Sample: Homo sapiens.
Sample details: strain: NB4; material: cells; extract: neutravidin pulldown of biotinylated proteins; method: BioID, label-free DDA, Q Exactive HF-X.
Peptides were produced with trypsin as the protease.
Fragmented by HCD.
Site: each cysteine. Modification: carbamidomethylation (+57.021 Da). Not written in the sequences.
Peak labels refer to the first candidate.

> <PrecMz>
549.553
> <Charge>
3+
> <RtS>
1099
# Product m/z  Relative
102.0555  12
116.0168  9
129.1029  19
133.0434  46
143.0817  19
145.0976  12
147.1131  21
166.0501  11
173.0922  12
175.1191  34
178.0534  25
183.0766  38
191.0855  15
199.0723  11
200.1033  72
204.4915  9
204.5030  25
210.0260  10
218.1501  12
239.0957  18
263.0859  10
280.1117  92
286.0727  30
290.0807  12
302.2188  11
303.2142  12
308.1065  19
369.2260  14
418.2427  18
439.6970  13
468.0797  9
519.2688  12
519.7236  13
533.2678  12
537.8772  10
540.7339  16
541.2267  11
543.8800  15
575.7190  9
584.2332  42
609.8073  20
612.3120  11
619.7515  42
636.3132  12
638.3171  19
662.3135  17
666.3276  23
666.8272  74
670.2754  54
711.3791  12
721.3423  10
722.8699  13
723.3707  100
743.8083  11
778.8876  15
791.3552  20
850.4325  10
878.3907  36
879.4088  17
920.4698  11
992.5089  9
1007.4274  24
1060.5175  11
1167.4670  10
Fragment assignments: a2 (280.1117); y11++ (670.2754); a1 (133.0434); y9++ (584.2332); y10++ (619.7515); y7 (878.3907); y1 (175.1191); y8 (1007.4274); y6 (791.3552); b2 (308.1065); y3 (418.2427); y5 (662.3135); precursor-NH3+++ (543.8800); y7++ (439.6970); y4 (533.2678); imm(E) (102.0555); y12++ (743.8083); y9 (1167.4670); y9-NH3++ (575.7190)
Best hit: CFTACESEEDKDR 99%
Mods: only the fixed ones; Formula: C64H99N19O28S2; Backbone bonds with an ion: 11 of 12; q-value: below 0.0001; Protein: Leukocyte receptor cluster member 8 (LENG8, Q96PV6); Location: 300-312; Species: Homo sapiens; Residues the ladder does not order: K11-D12